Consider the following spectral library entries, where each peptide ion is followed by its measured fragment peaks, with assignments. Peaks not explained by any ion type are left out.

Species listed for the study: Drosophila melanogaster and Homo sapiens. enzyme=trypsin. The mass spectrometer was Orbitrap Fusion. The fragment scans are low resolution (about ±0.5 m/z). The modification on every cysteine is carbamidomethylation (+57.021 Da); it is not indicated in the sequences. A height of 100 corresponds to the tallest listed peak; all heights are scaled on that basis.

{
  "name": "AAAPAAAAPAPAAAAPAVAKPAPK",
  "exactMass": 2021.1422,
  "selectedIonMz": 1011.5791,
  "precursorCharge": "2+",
  "x": [524.16, 382.17, 453.16, 311.10, 595.26, 714.54, 1427.68, 354.12, 878.33, 749.98, 454.17, 1259.64, 525.21, 879.28, 425.20, 383.25, 1260.59, 522.30, 412.13, 186.06, 567.18, 577.30, 214.11, 244.19, 143.07, 763.33, 1020.49, 692.17, 1569.81],
  "I": [100, 88, 88, 72, 59, 38, 35, 28, 28, 22, 21, 20, 20, 19, 19, 17, 16, 11, 10, 10, 9, 9, 8, 8, 8, 8, 7, 7, 6],
  "label": ["b7", "b5", "b6", "b4", "b8", "y16++", "y16", "a5", "y9", "y17++", "b6 13C", "y14", "b7 13C", "y9 13C", "a6", "b5 13C", "y14 13C", "y5-H2O", "y4", "a3", "a8", "b8-H2O", "b3", "y2", "b2", "b10", "y11", "b9", "y18"]
}
Reliability: confident